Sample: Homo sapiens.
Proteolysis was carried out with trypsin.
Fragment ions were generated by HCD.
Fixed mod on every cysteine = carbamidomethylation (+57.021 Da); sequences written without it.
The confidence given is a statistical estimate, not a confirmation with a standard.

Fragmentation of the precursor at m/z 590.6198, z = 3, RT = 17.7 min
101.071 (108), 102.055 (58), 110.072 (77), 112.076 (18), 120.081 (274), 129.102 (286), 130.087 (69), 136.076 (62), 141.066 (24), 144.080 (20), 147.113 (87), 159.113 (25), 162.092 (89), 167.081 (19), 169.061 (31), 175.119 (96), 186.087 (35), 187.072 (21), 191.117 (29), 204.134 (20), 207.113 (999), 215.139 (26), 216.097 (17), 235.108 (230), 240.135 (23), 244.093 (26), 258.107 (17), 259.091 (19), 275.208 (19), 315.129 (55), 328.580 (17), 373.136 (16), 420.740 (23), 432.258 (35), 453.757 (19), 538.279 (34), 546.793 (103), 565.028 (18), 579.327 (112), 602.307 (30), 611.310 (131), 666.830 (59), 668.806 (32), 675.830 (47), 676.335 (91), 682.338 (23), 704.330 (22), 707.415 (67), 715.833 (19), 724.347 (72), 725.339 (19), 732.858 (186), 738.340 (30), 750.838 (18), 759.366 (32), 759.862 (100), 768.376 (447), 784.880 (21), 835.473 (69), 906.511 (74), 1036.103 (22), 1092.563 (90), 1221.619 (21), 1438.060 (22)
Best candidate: SFANEEGEAQKFREK
P(correct): 0.99
Modifications: none; Molecular formula: C76H116N22O27; Calculated mass: 1768.8380 Da; Bonds covered: 11 of 14; Source protein: Antigen peptide transporter 1 (TAP1, Q03518); Protein's organism: Homo sapiens
Peak identities:
101.071: imm. Q
102.055: imm. E
120.081: imm. F
129.102: y1-H2O
130.087: y1-NH3
147.113: y1
169.061: EG-H2O internal
186.087: AN internal
187.072: EG internal
207.113: a2
216.097: NE-CO internal
235.108: b2
244.093: NE internal
258.107: GEA internal
259.091: EE internal
315.129: ANE internal
373.136: NEE internal
432.258: y3
453.757: y7++
538.279: y9-NH3++
546.793: y9++
579.327: y4
602.307: y10-H2O++
611.310: y10++
666.830: y11-H2O++
675.830: y11++
707.415: y5
724.347: y12-NH3++
732.858: y12++
759.366: y13-H2O++
759.862: y13-NH3++
768.376: y13++
835.473: y6
906.511: y7
1092.563: y9
1221.619: y10